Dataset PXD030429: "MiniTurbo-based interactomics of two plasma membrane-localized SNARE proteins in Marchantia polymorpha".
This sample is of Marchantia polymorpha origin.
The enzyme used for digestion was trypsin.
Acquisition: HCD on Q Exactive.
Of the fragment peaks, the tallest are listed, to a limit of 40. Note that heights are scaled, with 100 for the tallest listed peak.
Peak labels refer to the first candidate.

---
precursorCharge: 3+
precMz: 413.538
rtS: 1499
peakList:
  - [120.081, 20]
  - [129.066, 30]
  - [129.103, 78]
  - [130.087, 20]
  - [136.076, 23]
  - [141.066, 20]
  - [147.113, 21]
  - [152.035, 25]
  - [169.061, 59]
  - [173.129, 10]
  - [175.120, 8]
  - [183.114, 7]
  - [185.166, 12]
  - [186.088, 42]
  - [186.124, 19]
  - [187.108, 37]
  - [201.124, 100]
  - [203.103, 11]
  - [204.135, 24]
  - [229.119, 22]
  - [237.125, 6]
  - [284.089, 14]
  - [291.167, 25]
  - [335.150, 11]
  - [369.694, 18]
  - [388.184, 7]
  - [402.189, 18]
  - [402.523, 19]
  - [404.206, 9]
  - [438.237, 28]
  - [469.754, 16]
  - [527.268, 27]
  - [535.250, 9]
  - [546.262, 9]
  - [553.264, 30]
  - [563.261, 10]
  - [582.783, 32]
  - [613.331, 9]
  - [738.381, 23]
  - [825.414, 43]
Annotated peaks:
147.113,y1 +K
204.135,y2 +G
291.167,y3 +S
438.237,y4 +F
553.264,y5 +D
738.381,y7 +GK
369.694,y7^2
825.414,y8 +S
469.754,y9^2 +L
527.268,y10^2 +D
186.088,b2 +GQ
129.103,y1-18
130.087,y1-17
186.124,y2-18
187.108,y2-17
535.250,y5-18
404.206,y8-18^2
582.783,y11-17^2
169.061,b2-17
284.089,b3-17
173.129,int. LS-28
183.114,int. LS-18
201.124,int. LS
229.119,int. DL
388.184,int. SGKD
120.081,imm F
Likeliest peptide: GQDLSGKDFSGK 0.99
Chemical formula: C52H83N15O20; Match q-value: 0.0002; Species: Marchantia polymorpha; Measured neutral mass: 1237.592 Da